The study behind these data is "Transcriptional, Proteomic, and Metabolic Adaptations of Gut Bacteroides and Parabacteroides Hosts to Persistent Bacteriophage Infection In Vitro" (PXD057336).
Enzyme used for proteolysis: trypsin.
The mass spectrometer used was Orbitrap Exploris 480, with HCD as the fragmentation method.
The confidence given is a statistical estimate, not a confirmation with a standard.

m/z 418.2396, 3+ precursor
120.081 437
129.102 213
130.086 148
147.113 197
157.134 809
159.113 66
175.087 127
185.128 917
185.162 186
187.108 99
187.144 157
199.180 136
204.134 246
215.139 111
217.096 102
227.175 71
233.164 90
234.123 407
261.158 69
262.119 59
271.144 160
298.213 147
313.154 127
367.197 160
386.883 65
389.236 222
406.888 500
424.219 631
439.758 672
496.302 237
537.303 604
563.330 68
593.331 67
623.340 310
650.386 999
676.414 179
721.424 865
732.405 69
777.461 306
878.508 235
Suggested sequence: NFLTTIRPYK
How sure: secure, 99%
Close rivals: none
Mods: none; Chemical formula: C59H93N15O15; Theoretical neutral mass: 1251.6976 Da; Precursor error: -0.5 ppm; Intensity explained: 30%; Cleavages seen: 6 of 9; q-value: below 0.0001; Order not shown by the fragments: N1-F2, R7-Y9
Fragment ions: 147.113 y1, 563.330 y4, 676.414 y5, 777.461 y6, 389.236 y6 2+, 878.508 y7, 439.758 y7 2+, 496.302 y8 2+, 262.119 b2, 129.102 y1-H2O, 130.086 y1-NH3, 234.123 a2, 120.081 F immonium